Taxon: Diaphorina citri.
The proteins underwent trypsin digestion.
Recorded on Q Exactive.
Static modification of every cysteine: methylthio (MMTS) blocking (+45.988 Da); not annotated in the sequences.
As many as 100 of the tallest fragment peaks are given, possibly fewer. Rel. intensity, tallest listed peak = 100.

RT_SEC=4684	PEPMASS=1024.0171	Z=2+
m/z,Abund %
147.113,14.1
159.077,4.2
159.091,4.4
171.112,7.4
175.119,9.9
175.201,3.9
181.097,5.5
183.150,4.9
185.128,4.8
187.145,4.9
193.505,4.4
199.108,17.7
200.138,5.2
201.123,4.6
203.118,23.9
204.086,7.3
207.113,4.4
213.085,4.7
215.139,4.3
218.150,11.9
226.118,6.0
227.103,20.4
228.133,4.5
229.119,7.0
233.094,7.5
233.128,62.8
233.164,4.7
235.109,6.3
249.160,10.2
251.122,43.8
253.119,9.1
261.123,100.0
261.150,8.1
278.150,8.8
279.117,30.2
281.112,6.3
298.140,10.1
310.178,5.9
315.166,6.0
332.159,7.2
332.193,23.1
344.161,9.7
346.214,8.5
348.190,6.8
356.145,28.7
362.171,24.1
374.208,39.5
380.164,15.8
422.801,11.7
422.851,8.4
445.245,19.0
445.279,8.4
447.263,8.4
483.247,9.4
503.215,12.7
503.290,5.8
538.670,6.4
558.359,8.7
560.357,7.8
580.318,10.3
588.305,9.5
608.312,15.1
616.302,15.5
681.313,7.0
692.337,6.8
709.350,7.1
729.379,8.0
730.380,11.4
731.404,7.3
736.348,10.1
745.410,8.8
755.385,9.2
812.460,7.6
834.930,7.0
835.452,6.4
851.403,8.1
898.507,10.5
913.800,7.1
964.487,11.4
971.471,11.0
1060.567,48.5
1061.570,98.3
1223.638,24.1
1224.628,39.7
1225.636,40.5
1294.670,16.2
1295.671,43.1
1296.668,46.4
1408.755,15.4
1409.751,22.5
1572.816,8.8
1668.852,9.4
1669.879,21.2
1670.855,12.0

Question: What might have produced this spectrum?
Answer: FMTPYIAYPEEFLINAK
Chance of being right: 0.99

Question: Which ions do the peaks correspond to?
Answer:
| m/z | ion |
|---|---|
| 1060.567 | y9 |
| 251.122 | a2 |
| 279.117 | b2 |
| 1223.638 | y10 |
| 332.193 | y3 |
| 1294.670 | y11 |
| 380.164 | b3 |
| 147.113 | y1 |
| 218.150 | y2 |
| 558.359 | y5 |
| 445.279 | y4 |
| 315.166 | y3-17 |
| 200.138 | y2-18 |
| 201.123 | y2-17 |

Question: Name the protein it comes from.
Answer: Neprilysin-2-like (LOC103516775, A0A1S3DE08), residues 437 to 453.

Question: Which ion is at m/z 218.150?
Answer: The m/z 218.150 peak is y2, meaning the last 2 residues (AK), charge 1+.

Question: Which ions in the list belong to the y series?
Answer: y1, y2, y3, y4, y5, y9, y10 and y11.

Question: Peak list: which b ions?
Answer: b2 and b3.